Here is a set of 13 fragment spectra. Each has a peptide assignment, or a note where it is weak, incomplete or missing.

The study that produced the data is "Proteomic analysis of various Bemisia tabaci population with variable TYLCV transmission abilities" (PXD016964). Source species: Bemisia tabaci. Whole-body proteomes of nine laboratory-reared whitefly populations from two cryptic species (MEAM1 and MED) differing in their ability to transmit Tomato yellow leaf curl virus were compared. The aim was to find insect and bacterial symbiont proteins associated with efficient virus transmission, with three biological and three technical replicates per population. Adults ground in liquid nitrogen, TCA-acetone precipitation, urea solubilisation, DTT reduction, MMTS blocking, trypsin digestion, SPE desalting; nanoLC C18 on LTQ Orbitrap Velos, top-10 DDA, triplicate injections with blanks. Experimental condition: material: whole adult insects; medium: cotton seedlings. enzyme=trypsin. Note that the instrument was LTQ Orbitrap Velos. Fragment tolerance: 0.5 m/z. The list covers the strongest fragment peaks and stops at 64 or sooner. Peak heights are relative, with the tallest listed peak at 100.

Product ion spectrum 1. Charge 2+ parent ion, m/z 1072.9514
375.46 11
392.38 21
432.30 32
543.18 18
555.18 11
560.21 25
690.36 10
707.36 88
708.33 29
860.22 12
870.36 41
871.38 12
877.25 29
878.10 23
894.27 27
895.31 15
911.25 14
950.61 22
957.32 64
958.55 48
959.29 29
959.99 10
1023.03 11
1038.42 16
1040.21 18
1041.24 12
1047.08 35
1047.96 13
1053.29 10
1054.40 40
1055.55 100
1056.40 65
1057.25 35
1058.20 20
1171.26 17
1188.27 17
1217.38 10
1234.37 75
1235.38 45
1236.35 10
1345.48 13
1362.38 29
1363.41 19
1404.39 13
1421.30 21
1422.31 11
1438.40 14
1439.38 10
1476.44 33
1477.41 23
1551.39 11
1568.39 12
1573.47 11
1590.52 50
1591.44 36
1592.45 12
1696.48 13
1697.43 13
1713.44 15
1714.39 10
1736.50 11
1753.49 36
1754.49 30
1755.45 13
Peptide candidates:
1) NNYYNNQYNSYFQGNNK [0.99]
Peak assignments:
| m/z | ion |
|---|---|
| 707.36 | y(6) |
| 1234.37 | y(10) |
| 957.32 | y(8) |
| 1590.52 | y(13) |
| 1235.38 | y(10) 13C |
| 870.36 | y(7) |
| 1753.49 | y(14) |
| 1591.44 | y(13) 13C |
| 1476.44 | y(12) |
| 432.30 | y(4) |
| 1754.49 | y(14) 13C |
| 708.33 | y(6) 13C |
| 877.25 | y(14)++ |
| 1362.38 | y(11) |
| 894.27 | b(7)-NH3 |
| 560.21 | y(5) |
| 1477.41 | y(12) 13C |
| 1421.30 | b(11)-NH3 |
| 1363.41 | y(11) 13C |
| 543.18 | y(5)-NH3 |
| 1171.26 | b(9)-NH3 |
| 1188.27 | b(9) |
| 1713.44 | b(13) |
| 895.31 | b(7)-NH3 13C |
| 1438.40 | b(11) |
| 911.25 | b(7) |
| 1697.43 | b(13)-NH3 13C |
| 1696.48 | b(13)-NH3 |
| 1345.48 | y(11)-NH3 |
| 1568.39 | b(12)-NH3 |
| 871.38 | y(7) 13C |
| 1573.47 | y(13)-NH3 |
| 1736.50 | y(14)-NH3 |
| 1422.31 | b(11)-NH3 13C |
| 555.18 | b(4) |
| 1217.38 | y(10)-NH3 |
| 1714.39 | b(13) 13C |
| 1439.38 | b(11) 13C |
| 1053.29 | y(9)-H2O |

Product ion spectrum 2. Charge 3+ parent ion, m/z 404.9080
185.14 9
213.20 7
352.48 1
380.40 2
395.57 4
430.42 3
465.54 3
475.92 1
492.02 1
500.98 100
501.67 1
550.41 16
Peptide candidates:
1) IVAINAHSFLK [0.90]
Peak assignments:
| m/z | ion |
|---|---|
| 500.98 | y(9)++ |
| 550.41 | y(10)++ |
| 185.14 | a(2) |
| 213.20 | b(2) |
| 465.54 | y(8)++ |

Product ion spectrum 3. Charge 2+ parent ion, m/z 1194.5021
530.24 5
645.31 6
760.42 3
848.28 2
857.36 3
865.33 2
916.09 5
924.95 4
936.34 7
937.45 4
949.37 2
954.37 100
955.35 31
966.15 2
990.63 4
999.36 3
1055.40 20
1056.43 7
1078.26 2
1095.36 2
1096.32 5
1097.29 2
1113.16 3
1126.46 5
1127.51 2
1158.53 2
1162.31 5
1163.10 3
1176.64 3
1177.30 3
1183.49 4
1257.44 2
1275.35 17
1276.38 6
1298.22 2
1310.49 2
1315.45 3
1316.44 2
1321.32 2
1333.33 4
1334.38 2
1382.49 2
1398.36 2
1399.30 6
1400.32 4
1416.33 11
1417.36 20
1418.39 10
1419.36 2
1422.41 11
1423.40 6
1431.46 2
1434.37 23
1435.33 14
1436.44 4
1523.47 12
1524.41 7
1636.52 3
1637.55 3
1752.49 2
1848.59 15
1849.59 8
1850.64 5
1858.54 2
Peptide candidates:
1) YNLC[Methylthio]PDLTFC[Methylthio]ATPPDDGNLAR [0.90]
Peak assignments:
| m/z | ion |
|---|---|
| 954.37 | y(9) |
| 955.35 | y(9) 13C |
| 1434.37 | b(12) |
| 1417.36 | b(12)-NH3 |
| 1055.40 | y(10) |
| 1275.35 | y(12) |
| 1848.59 | y(17) |
| 1435.33 | b(12) 13C |
| 1523.47 | y(14) |
| 1422.41 | y(13) |
| 1416.33 | b(12)-H2O |
| 1418.39 | b(12)-NH3 13C |
| 1849.59 | y(17) 13C |
| 1056.43 | y(10) 13C |
| 1524.41 | y(14) 13C |
| 936.34 | y(9)-H2O |
| 1423.40 | y(13) 13C |
| 1276.38 | y(12) 13C |
| 645.31 | y(6) |
| 1126.46 | y(11) |
| 1096.32 | b(9)-NH3 |
| 530.24 | y(5) |
| 924.95 | y(17)++ |
| 1333.33 | b(11) |
| 999.36 | y(18)++ |
| 760.42 | y(7) |
| 857.36 | y(8) |
| 1315.45 | b(11)-H2O |
| 1636.52 | y(15) |
| 1334.38 | b(11) 13C |
| 949.37 | b(8)-NH3 |
| 1257.44 | y(12)-H2O |
| 1097.29 | b(9)-NH3 13C |
| 1127.51 | y(11) 13C |
| 966.15 | b(8) |
| 848.28 | b(7)-NH3 |
| 1095.36 | b(9)-H2O |
| 1858.54 | b(16) |

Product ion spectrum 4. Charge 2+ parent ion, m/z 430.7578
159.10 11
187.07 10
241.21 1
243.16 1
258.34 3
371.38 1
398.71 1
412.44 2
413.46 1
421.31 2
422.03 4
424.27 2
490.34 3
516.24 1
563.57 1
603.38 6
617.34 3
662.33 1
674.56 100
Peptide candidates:
1) SVAIETLK [0.90]
Peak assignments:
| m/z | ion |
|---|---|
| 674.56 | y(6) |
| 159.10 | a(2) |
| 187.07 | b(2) |
| 603.38 | y(5) |
| 422.03 | p-H2O++ |
| 258.34 | b(3) |
| 490.34 | y(4) |

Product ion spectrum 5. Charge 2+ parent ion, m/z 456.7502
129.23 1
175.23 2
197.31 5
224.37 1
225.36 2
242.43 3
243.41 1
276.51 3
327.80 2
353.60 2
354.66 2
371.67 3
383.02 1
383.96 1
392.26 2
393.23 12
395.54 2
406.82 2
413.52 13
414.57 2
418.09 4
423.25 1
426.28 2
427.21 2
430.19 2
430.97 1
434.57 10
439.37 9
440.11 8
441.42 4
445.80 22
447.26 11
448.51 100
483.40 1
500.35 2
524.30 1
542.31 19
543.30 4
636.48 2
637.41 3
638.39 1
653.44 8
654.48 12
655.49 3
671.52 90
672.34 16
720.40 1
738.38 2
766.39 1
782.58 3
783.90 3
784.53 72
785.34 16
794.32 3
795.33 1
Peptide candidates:
1) KIEEHTR [0.99]
Peak assignments:
| m/z | ion |
|---|---|
| 671.52 | y(5) |
| 784.53 | y(6) |
| 542.31 | y(4) |
| 785.34 | y(6) 13C |
| 672.34 | y(5) 13C |
| 413.52 | y(3) |
| 654.48 | y(5)-NH3 |
| 653.44 | y(5)-H2O |
| 543.30 | y(4) 13C |
| 655.49 | y(5)-NH3 13C |
| 637.41 | b(5) |
| 276.51 | y(2) |
| 242.43 | b(2) |
| 500.35 | b(4) |
| 225.36 | b(2)-NH3 |
| 414.57 | y(3) 13C |
| 175.23 | y(1) |
| 638.39 | b(5) 13C |

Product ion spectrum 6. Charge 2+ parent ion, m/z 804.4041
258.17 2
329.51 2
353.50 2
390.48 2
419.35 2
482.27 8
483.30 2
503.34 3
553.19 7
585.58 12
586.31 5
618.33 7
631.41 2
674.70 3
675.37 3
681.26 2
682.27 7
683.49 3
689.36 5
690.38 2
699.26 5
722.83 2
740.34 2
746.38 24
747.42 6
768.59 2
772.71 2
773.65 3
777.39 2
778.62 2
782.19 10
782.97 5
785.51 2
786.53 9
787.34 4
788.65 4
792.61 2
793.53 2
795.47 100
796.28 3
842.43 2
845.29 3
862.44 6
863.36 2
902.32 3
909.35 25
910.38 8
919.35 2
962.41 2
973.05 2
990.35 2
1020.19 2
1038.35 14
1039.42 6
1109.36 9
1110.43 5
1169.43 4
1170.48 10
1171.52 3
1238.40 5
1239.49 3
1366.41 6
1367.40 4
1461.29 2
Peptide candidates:
1) QIQEAEYGADLSGVK [0.90]
Peak assignments:
| m/z | ion |
|---|---|
| 795.47 | p-H2O++ |
| 909.35 | y(9) |
| 746.38 | y(8) |
| 1038.35 | y(10) |
| 1109.36 | y(11) |
| 910.38 | y(9) 13C |
| 482.27 | b(4)-NH3 |
| 618.33 | y(6) |
| 682.27 | b(6)-NH3 |
| 553.19 | b(5)-NH3 |
| 747.42 | y(8) 13C |
| 862.44 | b(7) |
| 1039.42 | y(10) 13C |
| 1238.40 | y(12) |
| 689.36 | y(7) |
| 699.26 | b(6) |
| 1110.43 | y(11) 13C |
| 1239.49 | y(12) 13C |
| 503.34 | y(5) |
| 845.29 | b(7)-NH3 |
| 902.32 | b(8)-NH3 |
| 919.35 | b(8) |
| 681.26 | b(6)-H2O |
| 962.41 | a(9) |
| 690.38 | y(7) 13C |
| 990.35 | b(9) |
| 863.36 | b(7) 13C |
| 483.30 | b(4)-NH3 13C |

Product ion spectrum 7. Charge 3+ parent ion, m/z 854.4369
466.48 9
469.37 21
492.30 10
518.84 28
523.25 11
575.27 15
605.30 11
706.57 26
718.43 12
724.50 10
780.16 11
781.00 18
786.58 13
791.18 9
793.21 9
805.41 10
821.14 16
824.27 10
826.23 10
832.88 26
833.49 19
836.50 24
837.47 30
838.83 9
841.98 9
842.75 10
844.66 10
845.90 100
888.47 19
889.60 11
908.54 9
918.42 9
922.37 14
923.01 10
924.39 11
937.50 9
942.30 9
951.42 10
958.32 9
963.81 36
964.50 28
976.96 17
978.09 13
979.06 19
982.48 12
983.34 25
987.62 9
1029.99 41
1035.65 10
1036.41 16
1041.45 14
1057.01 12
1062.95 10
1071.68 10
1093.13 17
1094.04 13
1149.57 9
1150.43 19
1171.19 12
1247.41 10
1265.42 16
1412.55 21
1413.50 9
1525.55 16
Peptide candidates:
1) [Acetyl]-ANFKPVTHVIFDM[Oxidation]DGLLLDTEK [0.99]
Peak assignments:
| m/z | ion |
|---|---|
| 1029.99 | y(18)++ |
| 837.47 | b(14)++ |
| 518.84 | b(9)++ |
| 706.57 | b(12)++ or y(12)++ |
| 1412.55 | y(12) |
| 469.37 | b(8)++ |
| 979.06 | b(17)++ |
| 1150.43 | y(10) |
| 888.47 | y(8) |
| 1093.13 | b(19)++ |
| 1265.42 | y(11) |
| 1525.55 | y(13) |
| 1036.41 | b(9) |
| 575.27 | b(10)++ |
| 922.37 | b(16)++ |
| 605.30 | y(5) |
| 889.60 | y(8) 13C |
| 1035.65 | b(18)++ |
| 1413.50 | y(12) 13C |
| 1149.57 | b(10) |
| 937.50 | b(8) |

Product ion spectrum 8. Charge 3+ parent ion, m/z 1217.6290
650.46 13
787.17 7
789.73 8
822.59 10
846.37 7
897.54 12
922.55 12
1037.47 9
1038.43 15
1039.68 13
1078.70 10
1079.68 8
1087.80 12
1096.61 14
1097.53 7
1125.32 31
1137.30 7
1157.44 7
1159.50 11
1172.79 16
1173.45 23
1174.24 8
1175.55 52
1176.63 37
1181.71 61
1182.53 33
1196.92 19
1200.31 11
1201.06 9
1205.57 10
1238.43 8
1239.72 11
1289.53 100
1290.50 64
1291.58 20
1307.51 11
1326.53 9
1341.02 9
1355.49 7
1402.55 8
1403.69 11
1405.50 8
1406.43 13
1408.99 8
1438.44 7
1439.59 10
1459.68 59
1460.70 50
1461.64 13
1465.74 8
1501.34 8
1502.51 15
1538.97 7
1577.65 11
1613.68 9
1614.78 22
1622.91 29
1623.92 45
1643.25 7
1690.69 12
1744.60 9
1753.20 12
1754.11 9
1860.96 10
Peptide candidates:
1) FAAEEFKVDPATSAIITDDGIGINPQQTAGSVFLK [0.99]
Peak assignments:
| m/z | ion |
|---|---|
| 1289.53 | y(12) |
| 1290.50 | y(12) 13C |
| 1181.71 | b(23)++ |
| 1459.68 | y(14) |
| 1175.55 | y(11) |
| 1460.70 | y(14) 13C |
| 1176.63 | y(11) 13C |
| 1125.32 | b(22)++ |
| 1622.91 | b(32)++ |
| 1172.79 | b(23)-H2O++ or y(23)++ |
| 1096.61 | b(21)++ |
| 650.46 | y(6) |
| 922.55 | b(8) |
| 1753.20 | b(34)++ |
| 1690.69 | b(16) |
| 1307.51 | y(26)++ |
| 1577.65 | b(15) |
| 1078.70 | y(10) |
| 1205.57 | b(11) |
| 822.59 | y(8) |
| 1037.47 | b(9) or y(20)++ |
| 1613.68 | b(32)-H2O++ |
| 1465.74 | b(28)++ |
| 1501.34 | b(29)++ |
| 1402.55 | y(13) |
| 1238.43 | b(24)++ |
| 1079.68 | y(10) 13C |
| 846.37 | b(16)++ |
| 787.17 | y(15)++ |
| 1157.44 | y(11)-H2O |

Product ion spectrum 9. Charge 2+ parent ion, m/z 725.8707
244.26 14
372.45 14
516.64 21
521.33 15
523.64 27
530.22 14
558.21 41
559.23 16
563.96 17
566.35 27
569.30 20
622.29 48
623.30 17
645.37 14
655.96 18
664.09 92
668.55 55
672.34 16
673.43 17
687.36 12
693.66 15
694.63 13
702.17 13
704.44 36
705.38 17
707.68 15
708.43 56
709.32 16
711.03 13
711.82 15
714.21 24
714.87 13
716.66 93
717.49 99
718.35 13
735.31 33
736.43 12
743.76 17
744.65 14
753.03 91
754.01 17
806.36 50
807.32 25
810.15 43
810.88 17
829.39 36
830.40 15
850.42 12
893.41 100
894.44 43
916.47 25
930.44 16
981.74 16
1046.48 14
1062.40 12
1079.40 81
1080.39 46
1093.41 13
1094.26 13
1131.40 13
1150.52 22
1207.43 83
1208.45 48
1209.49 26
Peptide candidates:
1) DKGAWSAITYNPK [0.99]
Peak assignments:
| m/z | ion |
|---|---|
| 893.41 | y(8) |
| 716.66 | p-H2O++ |
| 1207.43 | y(11) or b(11) |
| 1079.40 | y(9) |
| 668.55 | y(12)++ |
| 806.36 | y(7) |
| 622.29 | y(5) |
| 1080.39 | y(9) 13C |
| 894.44 | y(8) 13C |
| 558.21 | b(5) |
| 829.39 | b(8) |
| 735.31 | y(6) |
| 807.32 | y(7) 13C |
| 1150.52 | y(10) |
| 623.30 | y(5) 13C |
| 930.44 | b(9) |
| 559.23 | b(5) 13C |
| 521.33 | y(4) |
| 830.40 | b(8) 13C |
| 530.22 | a(5) |
| 645.37 | b(6) |
| 1093.41 | b(10) |
| 736.43 | y(6) 13C |

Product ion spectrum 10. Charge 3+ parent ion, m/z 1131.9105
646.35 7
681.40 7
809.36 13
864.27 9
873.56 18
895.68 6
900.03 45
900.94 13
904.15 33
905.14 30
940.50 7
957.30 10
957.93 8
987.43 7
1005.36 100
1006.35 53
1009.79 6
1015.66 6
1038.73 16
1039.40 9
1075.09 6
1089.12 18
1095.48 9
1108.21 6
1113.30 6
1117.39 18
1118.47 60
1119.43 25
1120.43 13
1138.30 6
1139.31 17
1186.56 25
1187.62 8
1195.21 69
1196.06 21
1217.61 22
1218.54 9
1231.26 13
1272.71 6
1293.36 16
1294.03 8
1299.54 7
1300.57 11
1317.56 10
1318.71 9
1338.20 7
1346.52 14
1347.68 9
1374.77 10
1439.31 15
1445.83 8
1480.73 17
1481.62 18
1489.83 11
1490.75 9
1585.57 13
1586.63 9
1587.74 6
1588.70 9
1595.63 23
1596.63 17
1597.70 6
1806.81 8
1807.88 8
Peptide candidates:
1) TFASLIHSFLSIYDPLNQEVLPVYETPDGK [0.90]
Peak assignments:
| m/z | ion |
|---|---|
| 1005.36 | y(9) |
| 1195.21 | b(21)++ |
| 1118.47 | y(10) |
| 1006.35 | y(9) 13C |
| 900.03 | y(16)++ |
| 1119.43 | y(10) 13C |
| 1595.63 | b(14) or b(28)++ |
| 1217.61 | y(11) |
| 1089.12 | b(19)++ |
| 1117.39 | b(10) |
| 1139.31 | y(20)++ |
| 1480.73 | b(13) |
| 1038.73 | y(18)++ |
| 1293.36 | b(23)++ |
| 1439.31 | b(25)++ |
| 1346.52 | y(12) |
| 809.36 | y(7) |
| 1489.83 | b(26)++ |
| 1317.56 | b(12) |
| 1374.77 | b(24)++ |
| 957.30 | y(17)++ |
| 1095.48 | y(19)++ |
| 1347.68 | y(12) 13C |
| 1588.70 | y(14) |
| 1218.54 | y(11) 13C |
| 1318.71 | b(12) 13C |
| 1299.54 | b(12)-H2O |
| 646.35 | y(6) |
| 1015.66 | b(18)-H2O++ |

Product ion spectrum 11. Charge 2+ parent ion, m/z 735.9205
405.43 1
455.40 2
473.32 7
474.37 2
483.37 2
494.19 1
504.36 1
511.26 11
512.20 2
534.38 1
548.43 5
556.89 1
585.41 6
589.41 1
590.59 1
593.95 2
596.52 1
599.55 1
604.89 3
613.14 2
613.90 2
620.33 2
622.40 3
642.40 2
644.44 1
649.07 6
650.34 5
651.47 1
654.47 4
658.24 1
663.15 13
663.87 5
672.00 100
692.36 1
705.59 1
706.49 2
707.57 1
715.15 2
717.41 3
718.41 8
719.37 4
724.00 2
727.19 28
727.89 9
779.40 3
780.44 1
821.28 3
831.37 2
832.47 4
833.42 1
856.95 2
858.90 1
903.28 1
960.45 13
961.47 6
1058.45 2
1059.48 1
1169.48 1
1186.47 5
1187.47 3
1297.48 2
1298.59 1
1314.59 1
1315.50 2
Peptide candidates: no confident match

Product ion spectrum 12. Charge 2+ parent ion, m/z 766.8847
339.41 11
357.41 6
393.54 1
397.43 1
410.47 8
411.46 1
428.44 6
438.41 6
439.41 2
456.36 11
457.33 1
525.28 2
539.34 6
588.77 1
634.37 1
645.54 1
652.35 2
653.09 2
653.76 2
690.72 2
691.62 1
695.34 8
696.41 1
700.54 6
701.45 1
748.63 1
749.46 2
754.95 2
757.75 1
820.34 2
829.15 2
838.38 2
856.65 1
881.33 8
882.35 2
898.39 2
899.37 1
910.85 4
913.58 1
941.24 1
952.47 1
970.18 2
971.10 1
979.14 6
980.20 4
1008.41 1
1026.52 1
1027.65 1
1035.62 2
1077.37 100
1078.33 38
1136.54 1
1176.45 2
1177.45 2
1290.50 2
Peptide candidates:
1) ELNVPVWGLQC[Methylthio]TK [0.99]
Peak assignments:
| m/z | ion |
|---|---|
| 1077.37 | y(9) |
| 1078.33 | y(9) 13C |
| 456.36 | b(4) |
| 881.33 | y(7) |
| 695.34 | y(6) |
| 438.41 | b(4)-H2O |
| 539.34 | y(9)++ |
| 882.35 | y(7) 13C |
| 820.34 | b(7)-H2O |
| 439.41 | b(4)-H2O 13C |
| 696.41 | y(6) 13C |
| 457.33 | b(4) 13C |

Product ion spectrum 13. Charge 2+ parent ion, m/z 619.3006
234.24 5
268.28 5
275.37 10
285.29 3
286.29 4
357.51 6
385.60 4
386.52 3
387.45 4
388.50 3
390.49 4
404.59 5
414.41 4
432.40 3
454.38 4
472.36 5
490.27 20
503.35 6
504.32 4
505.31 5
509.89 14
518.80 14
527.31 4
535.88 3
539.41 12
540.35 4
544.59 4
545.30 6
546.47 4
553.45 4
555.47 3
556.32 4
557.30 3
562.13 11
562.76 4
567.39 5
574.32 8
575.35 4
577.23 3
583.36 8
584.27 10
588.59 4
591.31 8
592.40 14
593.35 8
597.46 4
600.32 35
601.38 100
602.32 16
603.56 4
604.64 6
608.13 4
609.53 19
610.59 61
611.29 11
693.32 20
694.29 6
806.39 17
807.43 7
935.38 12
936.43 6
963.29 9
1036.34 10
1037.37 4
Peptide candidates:
1) NSTELTSDDKK [0.99]
Peak assignments:
| m/z | ion |
|---|---|
| 610.59 | p-H2O++ |
| 693.32 | y(6) |
| 806.39 | y(7) |
| 509.89 | y(9)-H2O++ |
| 592.40 | y(5) |
| 518.80 | y(9)++ |
| 935.38 | y(8) |
| 562.13 | y(10)++ |
| 1036.34 | y(9) |
| 275.37 | y(2) |
| 963.29 | b(9) |
| 574.32 | y(5)-H2O |
| 807.43 | y(7) 13C |
| 694.29 | y(6) 13C |
| 936.43 | y(8) 13C |
| 545.30 | b(5) |
| 505.31 | y(4) |
| 1037.37 | y(9) 13C |
| 527.31 | b(5)-H2O |